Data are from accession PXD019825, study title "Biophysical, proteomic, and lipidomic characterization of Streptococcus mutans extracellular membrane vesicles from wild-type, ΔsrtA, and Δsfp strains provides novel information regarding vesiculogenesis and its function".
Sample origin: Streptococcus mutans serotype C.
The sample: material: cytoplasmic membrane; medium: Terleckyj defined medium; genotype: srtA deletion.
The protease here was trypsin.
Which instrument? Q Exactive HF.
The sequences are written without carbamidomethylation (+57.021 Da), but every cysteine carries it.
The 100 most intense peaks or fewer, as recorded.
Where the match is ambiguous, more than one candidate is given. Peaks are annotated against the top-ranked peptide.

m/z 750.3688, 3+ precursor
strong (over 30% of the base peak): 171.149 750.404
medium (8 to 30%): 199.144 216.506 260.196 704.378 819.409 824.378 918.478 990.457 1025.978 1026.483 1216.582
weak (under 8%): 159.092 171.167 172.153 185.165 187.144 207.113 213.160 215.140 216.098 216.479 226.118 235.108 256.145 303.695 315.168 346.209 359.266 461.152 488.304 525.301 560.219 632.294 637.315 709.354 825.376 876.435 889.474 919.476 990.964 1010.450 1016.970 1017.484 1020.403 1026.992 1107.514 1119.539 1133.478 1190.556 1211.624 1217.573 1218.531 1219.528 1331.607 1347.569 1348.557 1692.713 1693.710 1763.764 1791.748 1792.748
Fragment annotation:
260.196	y2
359.266	y3
488.304	y4
704.378	y6
819.409	y7
918.478	y8
990.457	y18(2+)
1025.978	y19(2+)
199.144	b2
1218.531	b12
1331.607	b13
1016.970	y19-H2O(2+)
171.149	a2
185.165	internal LV-CO
213.160	internal LV
216.098	internal GGT
461.152	internal DSEE
172.153	a2+i
919.476	y8+i
990.964	y18(2+)+i
1026.483	y19(2+)+i
1026.992	y19(2+)+2i
1219.528	b12+i
Assignment: VVAGGTYFNESALVDSEEVIK with a sodium ion in place of a proton (+21.982 Da); the site is not settled [about even, 40%]
Measured neutral mass: 2248.085 Da